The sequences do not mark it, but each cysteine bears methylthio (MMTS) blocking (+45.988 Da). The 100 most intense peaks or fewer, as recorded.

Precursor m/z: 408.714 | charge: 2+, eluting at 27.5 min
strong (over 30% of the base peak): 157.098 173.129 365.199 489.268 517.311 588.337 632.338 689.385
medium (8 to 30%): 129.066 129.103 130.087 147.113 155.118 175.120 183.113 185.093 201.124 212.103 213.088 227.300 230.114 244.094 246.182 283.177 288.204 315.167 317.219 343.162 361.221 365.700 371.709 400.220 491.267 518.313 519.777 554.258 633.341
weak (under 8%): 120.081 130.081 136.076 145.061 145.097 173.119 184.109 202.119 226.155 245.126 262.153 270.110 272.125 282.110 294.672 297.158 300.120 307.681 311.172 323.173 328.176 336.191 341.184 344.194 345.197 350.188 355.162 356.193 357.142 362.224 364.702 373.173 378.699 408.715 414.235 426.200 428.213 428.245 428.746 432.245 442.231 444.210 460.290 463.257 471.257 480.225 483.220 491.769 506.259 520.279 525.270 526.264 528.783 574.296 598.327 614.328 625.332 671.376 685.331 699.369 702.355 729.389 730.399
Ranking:
1. SPDGVVSR [99%]
Modifications: none | Bond coverage: 7 of 7 | Residues whose order the peaks leave open: none
Fragment matches:
| m/z | ion |
|---|---|
| 157.098 | a2 |
| 175.120 | y1 |
| 185.093 | b2 |
| 245.126 | y2-NH3 |
| 262.153 | y2 |
| 270.110 | internal PDG |
| 272.125 | a3 |
| 282.110 | b3-H2O |
| 300.120 | b3 |
| 344.194 | y3-NH3 |
| 345.197 | y3-NH3 13C |
| 356.193 | y7-H2O^2 |
| 357.142 | b4 |
| 361.221 | y3 |
| 362.224 | y3 13C |
| 365.199 | y7^2 |
| 365.700 | y7^2 13C |
| 408.715 | precursor^2 |
| 460.290 | y4 |
| 517.311 | y5 |
| 518.313 | y5 13C |
| 614.328 | y6-H2O |
| 632.338 | y6 |
| 633.341 | y6 13C |
| 729.389 | y7 |

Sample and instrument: The sample derives from Arabidopsis thaliana. Experimental condition: strain: Col-0; material: seedlings, 7-day-old; extract: streptavidin pull-down of biotinylated proteins, on-bead trypsin digest. The proteins had been digested by trypsin. Instrument and fragmentation method: Orbitrap Exploris 480, HCD.